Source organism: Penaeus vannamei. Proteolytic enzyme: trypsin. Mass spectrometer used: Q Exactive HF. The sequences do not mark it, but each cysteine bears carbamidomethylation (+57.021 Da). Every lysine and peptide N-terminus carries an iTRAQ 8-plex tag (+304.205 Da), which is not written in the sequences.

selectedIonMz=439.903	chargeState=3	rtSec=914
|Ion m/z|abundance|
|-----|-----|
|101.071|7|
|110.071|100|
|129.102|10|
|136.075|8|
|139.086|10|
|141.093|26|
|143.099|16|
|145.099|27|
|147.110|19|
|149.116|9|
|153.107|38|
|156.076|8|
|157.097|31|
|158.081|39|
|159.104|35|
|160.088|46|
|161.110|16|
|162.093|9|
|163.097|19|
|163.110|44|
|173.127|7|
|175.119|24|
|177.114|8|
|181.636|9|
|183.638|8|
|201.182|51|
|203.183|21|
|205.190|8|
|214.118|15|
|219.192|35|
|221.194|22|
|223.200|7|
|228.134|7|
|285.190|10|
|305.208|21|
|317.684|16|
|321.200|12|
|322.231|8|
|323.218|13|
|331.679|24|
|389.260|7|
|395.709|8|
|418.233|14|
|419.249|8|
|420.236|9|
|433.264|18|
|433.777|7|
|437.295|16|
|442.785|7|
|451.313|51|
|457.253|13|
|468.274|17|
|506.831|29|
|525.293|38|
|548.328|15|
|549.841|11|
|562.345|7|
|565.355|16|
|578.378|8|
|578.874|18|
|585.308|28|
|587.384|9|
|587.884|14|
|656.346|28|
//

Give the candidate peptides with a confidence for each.
YGHAGAPNAR
Confidence: 0.99

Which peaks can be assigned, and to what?
110.071  imm. H
525.293  b(2)
585.308  y(6)
656.346  y(7)
331.679  b(3)^2
175.119  y(1)
468.274  b(1)
457.253  y(4)
395.709  b(5)^2
136.075  imm. Y

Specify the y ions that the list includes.
y1, y4, y6 and y7.

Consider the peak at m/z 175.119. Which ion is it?
The identity of the m/z 175.119 peak is y(1): the last residue (R), charge 1+.

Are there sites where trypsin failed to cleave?
It has none.

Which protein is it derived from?
Peptidase M24 domain-containing protein (C7M84_016421, A0A423SMZ4), residues 121 to 130.